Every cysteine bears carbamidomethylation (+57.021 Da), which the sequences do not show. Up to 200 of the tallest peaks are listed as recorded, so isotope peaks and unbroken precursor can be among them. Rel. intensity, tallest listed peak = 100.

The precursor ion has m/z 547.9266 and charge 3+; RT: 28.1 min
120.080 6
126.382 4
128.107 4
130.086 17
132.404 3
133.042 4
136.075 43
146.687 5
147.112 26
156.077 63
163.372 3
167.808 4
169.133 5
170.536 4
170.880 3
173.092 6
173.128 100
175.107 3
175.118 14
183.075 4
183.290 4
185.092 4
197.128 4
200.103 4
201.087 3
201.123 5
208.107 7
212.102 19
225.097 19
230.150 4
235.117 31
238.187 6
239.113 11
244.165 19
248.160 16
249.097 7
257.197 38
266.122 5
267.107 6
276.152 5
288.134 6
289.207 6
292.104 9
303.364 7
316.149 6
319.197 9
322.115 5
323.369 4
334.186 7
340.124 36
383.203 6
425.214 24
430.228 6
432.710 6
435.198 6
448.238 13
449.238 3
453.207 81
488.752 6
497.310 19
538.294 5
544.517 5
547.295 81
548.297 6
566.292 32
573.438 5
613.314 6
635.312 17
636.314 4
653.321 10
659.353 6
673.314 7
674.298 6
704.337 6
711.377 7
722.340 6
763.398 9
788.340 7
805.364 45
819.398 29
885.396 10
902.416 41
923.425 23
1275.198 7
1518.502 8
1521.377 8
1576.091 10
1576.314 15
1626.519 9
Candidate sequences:
* HSDILSSPNQDEATK - almost certain
PTMs: none; Molecular formula: C67H108N20O28; Monoisotopic mass: 1640.7642 Da; Precursor error: -3.8 ppm; Intensity explained: 40%; Backbone bonds with an ion: 11 of 14; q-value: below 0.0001; Neutral mass: 1640.758 Da; Stretches of unproven order: H1-S2, N9-D11
Marked peaks: y1-NH3 130.09 | y1 147.11 | b2 225.10 | y2-H2O 230.15 | y2 248.16 | int. SDI 316.15 | y3 319.20 | b3-H2O 322.12 | b3 340.12 | a4 425.21 | y4-H2O 430.23 | b4-H2O 435.20 | y4 448.24 | y4 M+1 449.24 | b4 453.21 | a5 538.29 | b5 566.29 | b6-H2O 635.31 | b6-H2O M+1 636.31 | b6 653.32 | y6-H2O 673.31 | y6-NH3 674.30 | b7-H2O 722.34 | y7-NH3 788.34 | y7 805.36 | b8-H2O 819.40 | y8-NH3 885.40 | y8 902.42
Likely interfering peptide: VPHTYIVQH [z=2] - y1 156.08 | b2 197.13 | b3 334.19 | y3 383.20 | y5 659.35 | b6 711.38

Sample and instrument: The material is from Schistosoma mansoni. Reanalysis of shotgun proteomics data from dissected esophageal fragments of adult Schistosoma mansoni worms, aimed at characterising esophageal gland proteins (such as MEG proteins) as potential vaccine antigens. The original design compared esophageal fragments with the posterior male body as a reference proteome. The protease here was trypsin. Spectra from Q Exactive HF.